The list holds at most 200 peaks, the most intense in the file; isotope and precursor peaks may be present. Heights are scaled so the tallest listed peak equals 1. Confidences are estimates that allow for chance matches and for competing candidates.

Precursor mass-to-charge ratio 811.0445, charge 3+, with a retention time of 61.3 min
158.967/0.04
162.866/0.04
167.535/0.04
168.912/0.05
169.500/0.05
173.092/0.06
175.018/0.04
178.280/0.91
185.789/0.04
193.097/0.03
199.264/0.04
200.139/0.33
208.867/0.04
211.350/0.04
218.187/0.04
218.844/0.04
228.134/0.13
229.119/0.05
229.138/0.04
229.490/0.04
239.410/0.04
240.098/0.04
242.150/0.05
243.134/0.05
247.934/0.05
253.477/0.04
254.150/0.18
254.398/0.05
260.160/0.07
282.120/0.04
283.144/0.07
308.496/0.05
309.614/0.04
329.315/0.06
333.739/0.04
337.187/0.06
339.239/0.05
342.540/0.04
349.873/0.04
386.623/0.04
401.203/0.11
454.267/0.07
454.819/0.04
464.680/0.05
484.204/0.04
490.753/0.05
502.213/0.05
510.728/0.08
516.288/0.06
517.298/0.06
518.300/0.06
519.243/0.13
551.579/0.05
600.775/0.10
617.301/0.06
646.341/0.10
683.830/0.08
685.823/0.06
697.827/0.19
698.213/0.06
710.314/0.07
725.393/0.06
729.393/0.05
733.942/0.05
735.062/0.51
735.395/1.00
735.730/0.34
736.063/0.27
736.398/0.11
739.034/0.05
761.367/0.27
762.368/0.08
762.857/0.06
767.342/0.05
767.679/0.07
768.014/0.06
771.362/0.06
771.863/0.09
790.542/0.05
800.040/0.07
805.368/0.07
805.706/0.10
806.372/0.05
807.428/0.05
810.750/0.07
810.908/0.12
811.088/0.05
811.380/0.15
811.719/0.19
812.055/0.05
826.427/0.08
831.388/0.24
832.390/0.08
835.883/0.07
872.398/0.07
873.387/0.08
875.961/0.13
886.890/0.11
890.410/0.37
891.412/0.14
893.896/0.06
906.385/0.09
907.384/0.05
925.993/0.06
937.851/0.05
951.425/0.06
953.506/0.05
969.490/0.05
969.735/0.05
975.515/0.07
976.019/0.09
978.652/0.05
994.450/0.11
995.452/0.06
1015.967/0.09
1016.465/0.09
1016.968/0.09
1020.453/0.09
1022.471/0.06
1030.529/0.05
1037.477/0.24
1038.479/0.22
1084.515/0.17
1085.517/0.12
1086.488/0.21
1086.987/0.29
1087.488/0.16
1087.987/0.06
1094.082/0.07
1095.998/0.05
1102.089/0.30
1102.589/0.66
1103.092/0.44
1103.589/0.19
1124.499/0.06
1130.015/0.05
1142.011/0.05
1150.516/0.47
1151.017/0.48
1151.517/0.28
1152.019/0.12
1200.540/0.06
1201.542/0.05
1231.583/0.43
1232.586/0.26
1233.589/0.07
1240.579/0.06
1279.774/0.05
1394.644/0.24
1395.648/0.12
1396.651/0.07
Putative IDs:
1. ATVEPLKDDDFYFEDEKEQI: 99%
Modifications: none; Elemental formula: C109H159N23O40; Calculated monoisotopic mass: 2430.1115 Da; Share of listed intensity explained: 41%; Bond coverage: 12 of 19; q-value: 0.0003; Organism: Bacillus subtilis; Residues the ladder does not order: A1-T2, V3-E4, P5-D9, K17-E18
Matched peaks: b2 at 173.092, y2-18 at 242.150, y2-17 at 243.134, b3-18 at 254.150, y2 at 260.160, int(PLK) at 339.239, b4 at 401.203, int(PLKD) at 454.267, int(EDEK) at 502.213, y8-17(2+) at 510.728, y4 at 517.298, y8(2+) at 519.243, y9(2+) at 600.775, y5 at 646.341, b12(2+) at 697.827, y6 at 761.367, y6 isotope at 762.368, b13(2+) at 771.362, b13(2+) isotope at 771.863, precursor-17(3+) at 805.368, precursor-17(3+) isotope at 805.706, b14(2+) at 835.883, y7-18 at 872.398, y7-17 at 873.387, y7 at 890.410, y7 isotope at 891.412, b9 at 969.490, y16(2+) at 1015.967, y16(2+) isotope at 1016.465, y16(2+) 2nd isotope at 1016.968, y8-17 at 1020.453, y8 at 1037.477, y8 isotope at 1038.479, b10 at 1084.515, b10 isotope at 1085.517, b18(2+) at 1086.488, b18(2+) isotope at 1086.987, b18(2+) 2nd isotope at 1087.488, b18(2+) 3rd isotope at 1087.987, y18(2+) at 1130.015, b19-17(2+) at 1142.011, b19(2+) at 1150.516, b19(2+) isotope at 1151.017, b19(2+) 2nd isotope at 1151.517, b19(2+) 3rd isotope at 1152.019, y9 at 1200.540, y9 isotope at 1201.542, b11 at 1231.583, b11 isotope at 1232.586, b11 2nd isotope at 1233.589, b12 at 1394.644, b12 isotope at 1395.648, b12 2nd isotope at 1396.651

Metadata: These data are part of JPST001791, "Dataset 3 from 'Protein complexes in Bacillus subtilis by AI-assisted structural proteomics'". The sample was taken from Bacillus subtilis subsp. subtilis str. 168. The enzyme used for digestion was trypsin. MS used: Orbitrap Fusion Lumos.